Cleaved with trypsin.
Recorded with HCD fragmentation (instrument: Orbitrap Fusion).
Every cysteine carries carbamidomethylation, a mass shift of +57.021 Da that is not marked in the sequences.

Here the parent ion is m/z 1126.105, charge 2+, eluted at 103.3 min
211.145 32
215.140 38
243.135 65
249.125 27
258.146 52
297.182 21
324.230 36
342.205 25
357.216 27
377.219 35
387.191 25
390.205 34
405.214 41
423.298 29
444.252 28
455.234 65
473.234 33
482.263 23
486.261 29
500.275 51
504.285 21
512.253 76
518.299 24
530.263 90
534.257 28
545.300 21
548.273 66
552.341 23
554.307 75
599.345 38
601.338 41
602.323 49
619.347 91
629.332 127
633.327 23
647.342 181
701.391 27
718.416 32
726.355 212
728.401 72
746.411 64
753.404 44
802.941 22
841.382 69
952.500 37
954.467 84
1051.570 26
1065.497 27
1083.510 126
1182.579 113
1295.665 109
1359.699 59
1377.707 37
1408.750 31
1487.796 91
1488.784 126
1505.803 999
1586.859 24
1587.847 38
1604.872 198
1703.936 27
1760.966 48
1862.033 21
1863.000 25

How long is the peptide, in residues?
A total of 21 residues.

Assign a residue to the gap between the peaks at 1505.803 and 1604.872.
Delta = 99.069; match: valine (V) (residue mass 99.068).

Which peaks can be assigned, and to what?
455.234 (y4), 554.307 (y5), 726.355 (y7), 841.382 (y8), 954.467 (y9), 1083.510 (y10), 1182.579 (y11), 1295.665 (y12), 1408.750 (y13), 1505.803 (y14), 753.404 (y14^2), 1604.872 (y15), 802.941 (y15^2), 1703.936 (y16), 1760.966 (y17), 243.135 (b2), 390.205 (b3), 548.273 (b5), 647.342 (b6), 746.411 (b7), 1065.497 (y10-H2O), 1487.796 (y14-H2O), 1488.784 (y14-NH3), 1586.859 (y15-H2O), 1587.847 (y15-NH3), 530.263 (b5-H2O), 629.332 (b6-H2O), 728.401 (b7-H2O), 215.140 (a2), 619.347 (a6), 718.416 (a7), 211.145 (int PI), 249.125 (int FT), 258.146 (int TGV), 324.230 (int PIL), 342.205 (int LVE), 357.216 (int TGVV), 405.214 (int FTGV), 423.298 (int VPIL), 552.341 (int PILVE)

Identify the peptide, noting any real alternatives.
ELFTGVVPILVELDGDVNGHK
Match confidence: 0.99
Other contenders: none found

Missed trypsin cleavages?
There are none.

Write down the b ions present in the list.
b2, b3, b5, b6 and b7.

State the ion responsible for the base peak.
m/z 1505.803, ion y14, the last 14 residues (PILVELDGDVNGHK), charge 1+.